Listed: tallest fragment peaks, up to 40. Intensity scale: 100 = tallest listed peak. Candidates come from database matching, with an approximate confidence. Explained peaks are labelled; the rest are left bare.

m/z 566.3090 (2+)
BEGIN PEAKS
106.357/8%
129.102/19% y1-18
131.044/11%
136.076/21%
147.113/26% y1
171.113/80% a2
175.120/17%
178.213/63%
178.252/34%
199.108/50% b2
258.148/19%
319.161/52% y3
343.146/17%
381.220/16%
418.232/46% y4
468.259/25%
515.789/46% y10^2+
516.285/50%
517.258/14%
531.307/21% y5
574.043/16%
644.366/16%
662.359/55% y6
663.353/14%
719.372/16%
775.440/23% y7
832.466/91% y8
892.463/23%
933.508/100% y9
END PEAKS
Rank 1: TPTGIMLVGDK, confident, 99%
Chemical formula: C49H86N12O16S | Monoisotopic mass: 1130.6005 Da | Precursor error: +2.6 ppm | Matched intensity: 62% | Bonds covered: 9 of 10 | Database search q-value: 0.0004 | Source protein: Uncharacterized protein (I4F81_004513, A0ACC3BWT6) | Stretches of unproven order: G9-D10

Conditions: Sample source (organism): Pyropia haitanensis. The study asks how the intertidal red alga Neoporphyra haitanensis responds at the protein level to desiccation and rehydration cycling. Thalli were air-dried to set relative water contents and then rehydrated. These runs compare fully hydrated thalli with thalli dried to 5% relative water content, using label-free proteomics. Conditions of this sample: material: thalli; treatment: hydrated (control). Proteins were proteolysed with trypsin. Instrument: Orbitrap Fusion Lumos; fragmentation: HCD.